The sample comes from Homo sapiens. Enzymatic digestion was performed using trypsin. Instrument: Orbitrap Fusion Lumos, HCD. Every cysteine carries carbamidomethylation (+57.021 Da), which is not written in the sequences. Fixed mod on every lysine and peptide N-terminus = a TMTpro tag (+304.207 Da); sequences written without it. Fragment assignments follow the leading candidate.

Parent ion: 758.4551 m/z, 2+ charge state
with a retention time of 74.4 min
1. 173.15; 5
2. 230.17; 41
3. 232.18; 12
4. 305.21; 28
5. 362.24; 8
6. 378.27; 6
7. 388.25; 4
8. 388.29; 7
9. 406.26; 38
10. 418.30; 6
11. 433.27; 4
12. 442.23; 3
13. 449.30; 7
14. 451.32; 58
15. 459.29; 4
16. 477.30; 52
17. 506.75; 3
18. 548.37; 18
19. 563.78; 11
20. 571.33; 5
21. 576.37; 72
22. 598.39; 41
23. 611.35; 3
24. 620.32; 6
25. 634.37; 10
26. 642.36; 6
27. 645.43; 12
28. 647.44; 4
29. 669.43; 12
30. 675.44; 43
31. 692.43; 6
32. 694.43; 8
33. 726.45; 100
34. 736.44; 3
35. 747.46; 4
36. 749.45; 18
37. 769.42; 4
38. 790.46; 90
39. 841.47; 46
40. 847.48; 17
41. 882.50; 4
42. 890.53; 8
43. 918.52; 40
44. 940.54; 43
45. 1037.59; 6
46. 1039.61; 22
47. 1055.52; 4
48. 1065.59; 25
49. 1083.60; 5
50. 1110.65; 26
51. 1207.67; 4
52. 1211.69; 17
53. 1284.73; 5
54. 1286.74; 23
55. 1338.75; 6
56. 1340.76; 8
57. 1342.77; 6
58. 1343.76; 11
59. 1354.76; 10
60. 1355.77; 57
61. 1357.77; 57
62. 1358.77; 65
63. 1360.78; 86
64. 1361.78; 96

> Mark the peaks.
451.32 y1 | 598.39 y2 | 669.43 y3 | 726.45 y4 | 841.47 y5 | 940.54 y6 | 1039.61 y7 | 1110.65 y8 | 406.26 b1 | 477.30 b2 | 576.37 b3 | 675.44 b4 | 790.46 b5 | 847.48 b6 | 918.52 b7 | 1065.59 b8 | 459.29 b2-18 | 378.27 a1 | 449.30 a2 | 548.37 a3 | 647.44 a4 | 890.53 a7 | 1037.59 a8 | 749.45 precursor-18^2 | 305.21 intact tag

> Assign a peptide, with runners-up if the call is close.
TAVVDGAFK, 99%

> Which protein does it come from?
Peroxiredoxin-2 (PRDX2, P32119), residues 18 to 26.

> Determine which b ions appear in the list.
b1, b2, b3, b4, b5, b6, b7 and b8.